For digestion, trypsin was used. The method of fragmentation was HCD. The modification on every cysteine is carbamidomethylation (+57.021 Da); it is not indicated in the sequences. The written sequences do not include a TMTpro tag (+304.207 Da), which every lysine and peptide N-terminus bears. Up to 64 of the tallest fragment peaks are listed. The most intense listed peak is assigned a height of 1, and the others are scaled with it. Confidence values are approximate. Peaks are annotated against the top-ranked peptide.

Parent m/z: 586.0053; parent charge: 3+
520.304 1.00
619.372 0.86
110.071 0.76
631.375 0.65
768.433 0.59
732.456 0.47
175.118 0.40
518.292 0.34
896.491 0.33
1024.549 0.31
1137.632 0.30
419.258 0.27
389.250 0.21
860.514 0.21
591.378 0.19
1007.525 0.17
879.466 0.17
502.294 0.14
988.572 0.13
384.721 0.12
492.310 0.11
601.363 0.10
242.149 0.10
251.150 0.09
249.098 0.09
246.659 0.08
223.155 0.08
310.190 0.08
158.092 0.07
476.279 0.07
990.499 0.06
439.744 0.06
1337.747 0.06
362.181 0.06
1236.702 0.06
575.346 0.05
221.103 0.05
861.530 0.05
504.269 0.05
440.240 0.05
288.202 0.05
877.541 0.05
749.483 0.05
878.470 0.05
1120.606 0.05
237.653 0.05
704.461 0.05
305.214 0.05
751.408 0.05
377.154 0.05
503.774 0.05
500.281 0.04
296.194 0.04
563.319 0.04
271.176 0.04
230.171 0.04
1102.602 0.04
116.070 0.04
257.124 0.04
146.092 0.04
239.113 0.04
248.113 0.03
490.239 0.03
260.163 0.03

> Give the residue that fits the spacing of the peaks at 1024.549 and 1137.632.
For a gap of 113.083, the match is leucine or isoleucine (L/I), with residue mass 113.084.

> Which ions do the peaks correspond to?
[(175.118, "y1 +R"), (288.202, "y2 +L"), (389.250, "y3 +T"), (518.292, "y4 +E"), (631.375, "y5 +L"), (768.433, "y6 +H"), (384.721, "y6^2"), (896.491, "y7 +Q"), (1024.549, "y8 +Q"), (1137.632, "y9 +L"), (1236.702, "y10 +V"), (1337.747, "y11 +T"), (419.258, "b1 +N"), (520.304, "b2 +T"), (619.372, "b3 +V"), (732.456, "b4 +L"), (860.514, "b5 +Q"), (988.572, "b6 +Q"), (563.319, "b7^2 +H"), (158.092, "y1-17"), (271.176, "y2-17"), (500.281, "y4-18"), (751.408, "y6-17"), (879.466, "y7-17"), (439.744, "y7-18^2"), (440.240, "y7-17^2"), (1007.525, "y8-17"), (503.774, "y8-18^2"), (504.269, "y8-17^2"), (1120.606, "y9-17"), (502.294, "b2-18"), (601.363, "b3-18"), (492.310, "a2"), (591.378, "a3"), (704.461, "a4"), (223.155, "internal HL-28"), (242.149, "internal LQ"), (251.150, "internal HL"), (257.124, "internal QQ"), (110.071, "immonium H"), (305.214, "cleaved tag")]

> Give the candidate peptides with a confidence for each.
{"NTVLQQHLETLR": "99%"}

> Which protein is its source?
High mobility group protein 20A (HMG20A, Q9NP66), residues 278 to 289.

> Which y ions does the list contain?
y1, y2, y3, y4, y5, y6, y7, y8, y9, y10 and y11.

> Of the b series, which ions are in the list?
b1, b2, b3, b4, b5, b6 and b7.

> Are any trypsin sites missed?
None.